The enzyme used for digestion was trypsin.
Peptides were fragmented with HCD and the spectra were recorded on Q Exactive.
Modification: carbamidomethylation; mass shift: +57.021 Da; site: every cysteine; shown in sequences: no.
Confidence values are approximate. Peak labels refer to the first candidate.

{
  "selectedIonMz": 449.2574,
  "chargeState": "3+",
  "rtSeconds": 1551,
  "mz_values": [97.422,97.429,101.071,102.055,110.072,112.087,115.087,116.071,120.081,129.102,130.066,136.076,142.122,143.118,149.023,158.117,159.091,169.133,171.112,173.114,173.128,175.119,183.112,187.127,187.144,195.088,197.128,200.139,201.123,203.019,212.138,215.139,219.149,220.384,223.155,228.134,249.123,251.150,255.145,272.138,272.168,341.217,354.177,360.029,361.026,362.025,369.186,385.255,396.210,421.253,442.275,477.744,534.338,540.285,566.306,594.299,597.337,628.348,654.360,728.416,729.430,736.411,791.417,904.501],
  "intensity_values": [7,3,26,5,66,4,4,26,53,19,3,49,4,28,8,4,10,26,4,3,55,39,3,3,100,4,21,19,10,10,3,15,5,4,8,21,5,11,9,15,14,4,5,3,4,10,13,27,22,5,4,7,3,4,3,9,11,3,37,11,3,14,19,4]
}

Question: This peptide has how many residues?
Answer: Length: 12 residues.

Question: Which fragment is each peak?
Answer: [(175.12, "y1 +R"), (272.17, "y2 +P"), (385.26, "y3 +L"), (597.34, "y5 +PD"), (654.36, "y6 +G"), (791.42, "y7 +H"), (396.21, "y7^2+"), (904.50, "y8 +L"), (215.14, "b2 +TL"), (255.15, "y2-NH3"), (197.13, "b2-H2O"), (187.14, "a2"), (195.09, "int HG"), (200.14, "int LN-CO"), (223.16, "int LH-CO"), (228.13, "int LN"), (251.15, "int LH"), (341.22, "int LNL"), (421.25, "int LLHG"), (110.07, "imm(H)"), (112.09, "imm(R-NH3)")]

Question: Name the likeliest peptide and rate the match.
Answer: TLNLLHGPDLPR
Posterior probability: 99%

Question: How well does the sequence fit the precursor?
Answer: Error in ppm: -0.8 (calculated m/z 449.2577).

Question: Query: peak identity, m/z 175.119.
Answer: m/z: 175.119 | Ion: y1 | Description: the last residue (R), charge 1+

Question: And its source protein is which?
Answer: Pregnancy-specific beta-1-glycoprotein 11 (PSG11, Q9UQ72), residues 232 to 243 (other genes whose proteins hold it: 2).

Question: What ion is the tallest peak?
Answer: The ion a2 accounts for m/z 187.144: the first 2 residues (TL), charge 1+, minus CO.